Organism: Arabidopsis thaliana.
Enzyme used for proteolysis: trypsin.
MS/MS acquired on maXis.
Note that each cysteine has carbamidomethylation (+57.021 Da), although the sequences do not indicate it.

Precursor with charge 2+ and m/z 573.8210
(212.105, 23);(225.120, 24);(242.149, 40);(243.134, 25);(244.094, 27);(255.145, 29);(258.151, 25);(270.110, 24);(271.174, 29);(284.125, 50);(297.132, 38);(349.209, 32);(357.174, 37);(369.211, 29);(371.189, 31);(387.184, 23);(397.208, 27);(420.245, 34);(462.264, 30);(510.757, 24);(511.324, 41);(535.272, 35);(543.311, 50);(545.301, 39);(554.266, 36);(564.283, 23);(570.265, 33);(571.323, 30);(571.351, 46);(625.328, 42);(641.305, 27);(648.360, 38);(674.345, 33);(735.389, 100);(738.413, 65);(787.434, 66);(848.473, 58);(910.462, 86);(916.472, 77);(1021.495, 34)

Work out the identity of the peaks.
a3 = 271.174 | y3 = 349.209 | y4 = 420.245 | y5 = 535.272 | y6 = 648.360 | y7 = 735.389 | y8 = 848.473

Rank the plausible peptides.
ANILSIDATTK (prob. 0.99)

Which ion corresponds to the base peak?
For m/z 735.389, the assignment is y7: the last 7 residues (SIDATTK), charge 1+.